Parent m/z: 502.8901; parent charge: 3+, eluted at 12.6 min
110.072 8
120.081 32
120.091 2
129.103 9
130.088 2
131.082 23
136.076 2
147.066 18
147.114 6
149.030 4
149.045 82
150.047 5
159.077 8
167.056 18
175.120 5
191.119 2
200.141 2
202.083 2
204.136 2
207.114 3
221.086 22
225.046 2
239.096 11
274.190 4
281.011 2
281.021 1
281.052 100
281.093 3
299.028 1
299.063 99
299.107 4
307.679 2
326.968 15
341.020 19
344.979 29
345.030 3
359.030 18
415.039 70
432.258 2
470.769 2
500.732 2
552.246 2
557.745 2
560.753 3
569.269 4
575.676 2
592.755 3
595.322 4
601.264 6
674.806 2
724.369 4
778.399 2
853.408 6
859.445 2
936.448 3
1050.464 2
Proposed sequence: SAFSNM(ox)EEYKER
Certainty: probable
Modified residues: oxidation on M6; Precursor error: +1.9 ppm; Bond coverage: 9 of 11; Protein's organism: Saccharomyces cerevisiae; Neutral mass: 1505.648 Da
Ion assignments:
110.072 8 unassigned
120.081 32 immonium F
120.091 2 unassigned
129.103 9 unassigned
130.088 2 unassigned
131.082 23 a2
136.076 2 immonium Y
147.066 18 unassigned
147.114 6 unassigned
149.030 4 unassigned
149.045 82 unassigned
150.047 5 unassigned
159.077 8 b2
167.056 18 unassigned
175.120 5 y1
191.119 2 unassigned
200.141 2 unassigned
202.083 2 unassigned
204.136 2 unassigned
207.114 3 unassigned
221.086 22 unassigned
225.046 2 unassigned
239.096 11 unassigned
274.190 4 unassigned
281.011 2 unassigned
281.021 1 unassigned
281.052 100 unassigned
281.093 3 unassigned
299.028 1 unassigned
299.063 99 unassigned
299.107 4 unassigned
307.679 2 unassigned
326.968 15 unassigned
341.020 19 unassigned
344.979 29 unassigned
345.030 3 unassigned
359.030 18 unassigned
415.039 70 unassigned
432.258 2 y3
470.769 2 unassigned
500.732 2 y7++
552.246 2 unassigned
557.745 2 y8++
560.753 3 unassigned
569.269 4 y9-CH4SO++
575.676 2 unassigned
592.755 3 y9-NH3++
595.322 4 y4
601.264 6 y9++
674.806 2 y10++
724.369 4 y5
778.399 2 unassigned
853.408 6 y6
859.445 2 unassigned
936.448 3 y7-CH4SO
1050.464 2 unassigned

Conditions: The sample is from Saccharomyces cerevisiae. Experimental condition: material: mitochondria; genotype: fmp40 deletion; method: Orbitrap Exploris 480, DDA positive mode. Digestion protease: trypsin. Peptides were fragmented with HCD.